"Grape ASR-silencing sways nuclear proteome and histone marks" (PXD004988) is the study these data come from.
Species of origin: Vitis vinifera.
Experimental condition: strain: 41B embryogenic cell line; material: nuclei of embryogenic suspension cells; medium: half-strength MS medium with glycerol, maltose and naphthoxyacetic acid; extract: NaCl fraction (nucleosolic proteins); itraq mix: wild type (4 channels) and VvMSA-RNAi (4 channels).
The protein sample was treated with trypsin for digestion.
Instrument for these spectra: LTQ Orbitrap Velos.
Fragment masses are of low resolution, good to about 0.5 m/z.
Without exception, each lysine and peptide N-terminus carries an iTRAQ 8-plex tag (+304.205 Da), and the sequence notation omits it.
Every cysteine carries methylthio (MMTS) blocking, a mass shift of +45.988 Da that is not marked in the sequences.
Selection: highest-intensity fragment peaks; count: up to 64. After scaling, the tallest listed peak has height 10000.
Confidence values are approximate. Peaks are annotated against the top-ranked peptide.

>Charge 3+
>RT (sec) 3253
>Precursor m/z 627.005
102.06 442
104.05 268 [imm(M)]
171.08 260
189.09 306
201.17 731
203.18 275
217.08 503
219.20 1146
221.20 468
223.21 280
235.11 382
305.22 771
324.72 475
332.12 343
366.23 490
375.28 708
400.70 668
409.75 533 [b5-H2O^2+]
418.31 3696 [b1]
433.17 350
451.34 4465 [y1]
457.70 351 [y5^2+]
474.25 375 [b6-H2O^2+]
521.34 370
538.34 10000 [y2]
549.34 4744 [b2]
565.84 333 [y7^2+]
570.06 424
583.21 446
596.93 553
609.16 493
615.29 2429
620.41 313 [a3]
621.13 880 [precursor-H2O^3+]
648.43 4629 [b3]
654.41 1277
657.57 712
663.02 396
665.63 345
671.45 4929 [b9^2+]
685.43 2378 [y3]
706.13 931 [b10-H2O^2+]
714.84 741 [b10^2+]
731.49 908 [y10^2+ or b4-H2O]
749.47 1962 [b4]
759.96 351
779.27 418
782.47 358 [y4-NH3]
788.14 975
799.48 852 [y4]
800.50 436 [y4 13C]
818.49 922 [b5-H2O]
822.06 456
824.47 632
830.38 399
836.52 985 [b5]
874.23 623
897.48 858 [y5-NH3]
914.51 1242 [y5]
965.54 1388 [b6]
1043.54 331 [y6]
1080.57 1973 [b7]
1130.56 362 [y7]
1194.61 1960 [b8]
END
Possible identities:
1) IMVTSEN[+0.9840]NFSK	probable
2) IMVTSENN[+0.9840]FSK	outside chance
These differ only in where the modification sits.
Mods: deamidation on N7
Molecular formula: C68[13C]14H135N19[15N]2O26S
Theoretical neutral mass: 1878.0018 Da
Explained intensity: 73%
Bonds covered: 10 of 10
Source protein: Large ribosomal subunit protein eL22 (VitviT2T_020912, A0ABY9D725)